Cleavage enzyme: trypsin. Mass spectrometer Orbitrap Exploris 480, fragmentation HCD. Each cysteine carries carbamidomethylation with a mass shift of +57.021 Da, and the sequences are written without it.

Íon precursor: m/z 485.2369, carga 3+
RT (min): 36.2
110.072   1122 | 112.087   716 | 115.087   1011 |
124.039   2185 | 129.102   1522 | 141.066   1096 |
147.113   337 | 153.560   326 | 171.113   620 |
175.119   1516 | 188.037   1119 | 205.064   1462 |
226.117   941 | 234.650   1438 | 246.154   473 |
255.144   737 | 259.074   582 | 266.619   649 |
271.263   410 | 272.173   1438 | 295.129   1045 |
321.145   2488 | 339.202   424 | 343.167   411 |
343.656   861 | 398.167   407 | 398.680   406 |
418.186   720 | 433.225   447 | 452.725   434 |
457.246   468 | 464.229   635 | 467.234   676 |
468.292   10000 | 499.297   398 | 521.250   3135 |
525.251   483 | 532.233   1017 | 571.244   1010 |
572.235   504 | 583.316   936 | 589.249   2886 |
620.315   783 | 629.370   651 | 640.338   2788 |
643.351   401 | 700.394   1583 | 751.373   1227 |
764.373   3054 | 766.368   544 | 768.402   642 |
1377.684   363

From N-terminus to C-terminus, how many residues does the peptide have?
Residues: 13.

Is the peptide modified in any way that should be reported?
Yes, record oxidation on M3.

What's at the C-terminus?
R = arginine.

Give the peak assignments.
468.292 -> y4, 589.249 -> b5, 640.338 -> y6, 175.119 -> y1, 234.650 -> y4 2+, 272.173 -> y2, 751.373 -> y7-NH3, 295.129 -> b5 2+, 532.233 -> b4, 571.244 -> b5-H2O, 226.117 -> internal-PQ, 583.316 -> y5, 343.656 -> b6 2+, 255.144 -> y2-NH3, 418.186 -> b3, 112.087 -> imm. R-NH3, 266.619 -> b4 2+, 768.402 -> y7, 572.235 -> b5-NH3, 525.251 -> b5-CH4SO, 433.225 -> y8 2+, 398.167 -> internal-PQGD, 398.680 -> b7-H2O 2+

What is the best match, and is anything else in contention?
#1 RNM[Oxidation]NGPQGDPVPR (99%)
Another precursor seems to contribute: GM[Oxidation]GSVGAM[Oxidation]AR (2+, m/z 484.72): 205.064 -> b2, 246.154 -> y2, 464.229 -> y4, 521.250 -> y5, 620.315 -> y6, 764.373 -> y8